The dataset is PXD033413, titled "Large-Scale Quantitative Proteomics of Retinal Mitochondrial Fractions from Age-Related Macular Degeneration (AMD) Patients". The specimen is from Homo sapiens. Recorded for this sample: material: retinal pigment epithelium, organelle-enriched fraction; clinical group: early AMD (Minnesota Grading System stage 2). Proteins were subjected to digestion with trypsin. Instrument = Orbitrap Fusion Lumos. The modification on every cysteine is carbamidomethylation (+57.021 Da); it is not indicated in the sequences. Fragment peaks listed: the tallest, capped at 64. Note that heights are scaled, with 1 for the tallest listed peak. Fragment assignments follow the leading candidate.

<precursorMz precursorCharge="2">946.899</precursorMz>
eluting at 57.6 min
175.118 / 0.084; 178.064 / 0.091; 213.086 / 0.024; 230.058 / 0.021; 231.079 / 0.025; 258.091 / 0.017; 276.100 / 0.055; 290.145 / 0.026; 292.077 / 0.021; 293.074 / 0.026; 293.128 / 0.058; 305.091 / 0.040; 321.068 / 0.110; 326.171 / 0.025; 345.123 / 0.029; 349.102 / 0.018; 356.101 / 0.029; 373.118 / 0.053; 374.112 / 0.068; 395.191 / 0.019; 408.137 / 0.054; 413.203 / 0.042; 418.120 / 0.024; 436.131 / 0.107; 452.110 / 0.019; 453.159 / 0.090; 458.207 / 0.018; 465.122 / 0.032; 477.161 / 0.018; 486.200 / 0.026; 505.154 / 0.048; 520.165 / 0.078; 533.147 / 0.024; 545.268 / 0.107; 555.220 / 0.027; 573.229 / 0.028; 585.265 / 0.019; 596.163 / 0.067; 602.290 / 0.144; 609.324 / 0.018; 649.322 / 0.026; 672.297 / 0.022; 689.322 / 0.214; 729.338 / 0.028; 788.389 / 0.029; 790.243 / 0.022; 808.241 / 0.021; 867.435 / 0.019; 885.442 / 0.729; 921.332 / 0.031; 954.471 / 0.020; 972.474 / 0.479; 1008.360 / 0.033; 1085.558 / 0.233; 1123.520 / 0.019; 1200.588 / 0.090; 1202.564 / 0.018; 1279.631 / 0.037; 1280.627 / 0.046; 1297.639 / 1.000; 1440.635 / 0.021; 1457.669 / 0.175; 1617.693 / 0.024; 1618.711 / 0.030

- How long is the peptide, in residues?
  18 residues.

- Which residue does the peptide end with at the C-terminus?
  Arginine, i.e. R.

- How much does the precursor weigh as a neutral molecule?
  In daltons, 1891.783, from (m/z − 1.00728) × 2.

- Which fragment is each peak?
  y1 = 175.118, int(PD) = 213.086, b3-H2O = 258.091, b3 = 276.100, y2 = 290.145, int(MC) = 292.077, int(CC-CO) = 293.074, int(CC) = 321.068, int(PDL) = 326.171, int(GMC) = 349.102, int(CPD) = 373.118, a4 = 408.137, int(PDLS) = 413.203, b4-H2O = 418.120, b4 = 436.131, int(MCC) = 452.110, int(CPDL) = 486.200, int(CCPD) = 533.147, y5 = 545.268, y6-NH3 = 585.265, b5 = 596.163, y6 = 602.290, int(PDLSPV) = 609.324, y13 2+ = 649.322, y7-NH3 = 672.297, y7 = 689.322, y14 2+ = 729.338, y8 = 788.389, b7 = 808.241, y9-H2O = 867.435, y9 = 885.442, b8 = 921.332, y10-H2O = 954.471, y10 = 972.474, b9 = 1008.360, y11 = 1085.558, y12 = 1200.588, y13-H2O = 1279.631, y13-H2O isotope = 1280.627, y13 = 1297.639, y14-NH3 = 1440.635, y14 = 1457.669, y15 = 1617.693

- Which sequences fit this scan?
  SGMCCPDLSPVSGPGTDR (99%)